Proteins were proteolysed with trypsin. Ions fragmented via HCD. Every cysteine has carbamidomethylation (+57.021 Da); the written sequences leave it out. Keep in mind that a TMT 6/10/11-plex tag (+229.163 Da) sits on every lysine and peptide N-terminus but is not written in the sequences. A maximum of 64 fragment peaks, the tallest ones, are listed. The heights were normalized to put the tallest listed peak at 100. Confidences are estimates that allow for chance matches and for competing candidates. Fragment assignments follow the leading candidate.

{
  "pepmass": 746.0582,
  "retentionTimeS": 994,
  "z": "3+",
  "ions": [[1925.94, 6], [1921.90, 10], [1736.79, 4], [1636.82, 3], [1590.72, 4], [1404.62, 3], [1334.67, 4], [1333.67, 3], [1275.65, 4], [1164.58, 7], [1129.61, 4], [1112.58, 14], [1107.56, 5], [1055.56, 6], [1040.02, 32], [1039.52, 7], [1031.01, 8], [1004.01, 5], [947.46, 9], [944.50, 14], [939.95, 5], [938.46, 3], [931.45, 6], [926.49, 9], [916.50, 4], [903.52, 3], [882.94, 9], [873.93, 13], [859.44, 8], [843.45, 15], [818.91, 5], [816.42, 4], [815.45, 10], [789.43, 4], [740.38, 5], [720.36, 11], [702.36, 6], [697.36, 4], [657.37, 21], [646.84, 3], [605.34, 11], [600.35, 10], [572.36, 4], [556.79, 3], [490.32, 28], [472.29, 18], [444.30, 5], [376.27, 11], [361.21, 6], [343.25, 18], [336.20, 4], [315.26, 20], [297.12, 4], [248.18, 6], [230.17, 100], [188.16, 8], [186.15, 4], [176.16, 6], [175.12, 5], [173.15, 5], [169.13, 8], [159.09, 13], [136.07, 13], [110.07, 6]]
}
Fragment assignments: 376.27: y1, 490.32: y2, 605.34: y3, 720.36: y4, 1129.61: y8, 646.84: y9++, 697.36: y10++, 1636.82: y12, 818.91: y12++, 882.94: y13++, 947.46: y14++, 343.25: b1, 472.29: b2, 600.35: b3, 657.37: b4, 843.45: b5, 944.50: b6, 1107.56: b7, 1164.58: b8, 816.42: b12++, 873.93: b13++, 702.36: y4-H2O, 859.44: y5-NH3, 1055.56: y7-NH3, 1112.58: y8-NH3, 556.79: y8-NH3++, 1275.65: y9-NH3, 938.46: y14-H2O++, 926.49: b6-H2O, 315.26: a1, 444.30: a2, 572.36: a3, 815.45: a5, 916.50: a6, 740.38: precursor-NH3+++, 136.07: imm(Y), 159.09: imm(W), 230.17: intact tag
Peptide call: IEQGWTYGPVRDDNK - confident, 99%
Modified residues: only the fixed ones
Chemical formula: C94[13C]8H156N24[15N]2O30
Calculated monoisotopic mass: 2235.1690 Da
Precursor error: -7.2 ppm
Explained intensity: 73%
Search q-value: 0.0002
Precursor neutral mass: 2235.153 Da
Stretches of unproven order: P9-R11